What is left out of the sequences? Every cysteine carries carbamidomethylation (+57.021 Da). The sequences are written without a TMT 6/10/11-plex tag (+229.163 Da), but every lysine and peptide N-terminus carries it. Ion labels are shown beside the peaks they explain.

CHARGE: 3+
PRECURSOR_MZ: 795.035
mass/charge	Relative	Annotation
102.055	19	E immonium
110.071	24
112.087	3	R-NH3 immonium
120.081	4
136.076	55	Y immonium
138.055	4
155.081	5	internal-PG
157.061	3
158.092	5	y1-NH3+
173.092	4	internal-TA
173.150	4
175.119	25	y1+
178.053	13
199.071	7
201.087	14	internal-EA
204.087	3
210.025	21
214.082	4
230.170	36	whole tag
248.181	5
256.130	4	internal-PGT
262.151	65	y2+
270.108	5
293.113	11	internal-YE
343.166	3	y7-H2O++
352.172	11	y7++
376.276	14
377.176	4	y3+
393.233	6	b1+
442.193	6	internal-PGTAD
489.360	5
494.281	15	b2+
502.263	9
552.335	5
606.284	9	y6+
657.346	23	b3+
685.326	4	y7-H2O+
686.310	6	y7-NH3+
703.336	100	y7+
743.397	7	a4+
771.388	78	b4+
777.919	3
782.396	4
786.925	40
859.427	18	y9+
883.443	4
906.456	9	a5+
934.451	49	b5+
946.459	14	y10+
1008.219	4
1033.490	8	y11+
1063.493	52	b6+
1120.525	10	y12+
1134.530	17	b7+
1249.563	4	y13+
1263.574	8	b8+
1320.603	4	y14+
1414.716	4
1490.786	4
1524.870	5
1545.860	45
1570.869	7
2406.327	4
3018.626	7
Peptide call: YTYNYEAESSSGVPGTADSR
Estimated confidence: near certain
Formula: C99[13C]4H152N25[15N]O39
Theoretical neutral mass: 2382.0815 Da
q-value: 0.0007
Protein: Apolipoprotein B-100 (APOB, P04114)
Residues: 52-71
Organism: Homo sapiens
Neutral mass: 2382.083 Da
Stretches of unproven order: G12-V13, G15-A17

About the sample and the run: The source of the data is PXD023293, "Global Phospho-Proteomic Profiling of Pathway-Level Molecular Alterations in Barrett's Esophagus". The sample comes from Homo sapiens. Conditions of this sample: material: esophageal biopsy; multiplexed: Barrett's esophagus, paired adjacent normal and non-Barrett's control biopsies. Cleaved with trypsin. Spectra were acquired on Q Exactive HF-X. These are deconvoluted peaks, so an ion of higher charge, the precursor included, can appear at its 1+ m/z.